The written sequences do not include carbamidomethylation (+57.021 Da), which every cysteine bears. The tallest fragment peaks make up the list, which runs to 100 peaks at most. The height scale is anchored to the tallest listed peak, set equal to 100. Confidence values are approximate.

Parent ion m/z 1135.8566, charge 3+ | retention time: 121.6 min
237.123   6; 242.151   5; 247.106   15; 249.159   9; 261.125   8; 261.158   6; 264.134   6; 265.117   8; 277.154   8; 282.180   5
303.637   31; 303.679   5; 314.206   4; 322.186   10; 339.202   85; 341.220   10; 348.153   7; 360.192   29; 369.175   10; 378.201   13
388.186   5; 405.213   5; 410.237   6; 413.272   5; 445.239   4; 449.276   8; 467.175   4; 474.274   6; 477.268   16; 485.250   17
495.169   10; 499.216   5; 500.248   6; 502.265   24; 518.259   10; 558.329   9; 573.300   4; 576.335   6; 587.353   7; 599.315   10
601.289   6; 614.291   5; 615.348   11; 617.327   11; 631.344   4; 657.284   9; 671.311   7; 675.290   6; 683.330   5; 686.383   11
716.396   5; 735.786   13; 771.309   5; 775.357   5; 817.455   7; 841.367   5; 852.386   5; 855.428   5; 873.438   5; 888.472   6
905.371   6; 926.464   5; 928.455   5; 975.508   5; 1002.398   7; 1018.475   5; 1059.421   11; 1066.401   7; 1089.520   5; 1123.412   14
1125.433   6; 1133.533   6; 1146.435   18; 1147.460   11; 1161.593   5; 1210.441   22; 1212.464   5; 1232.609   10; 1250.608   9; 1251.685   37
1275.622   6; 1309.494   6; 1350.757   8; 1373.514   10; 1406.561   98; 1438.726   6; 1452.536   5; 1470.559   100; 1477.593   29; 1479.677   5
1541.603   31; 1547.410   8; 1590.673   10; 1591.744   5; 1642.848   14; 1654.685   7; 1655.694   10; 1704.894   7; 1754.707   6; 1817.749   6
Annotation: nothing assigned
Proposed peptide: unassigned

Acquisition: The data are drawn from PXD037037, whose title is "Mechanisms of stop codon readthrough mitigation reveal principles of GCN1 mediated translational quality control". The study's record names Caenorhabditis elegans and Homo sapiens. Enzyme used for proteolysis: trypsin. Which instrument and fragmentation? Q Exactive HF and HCD.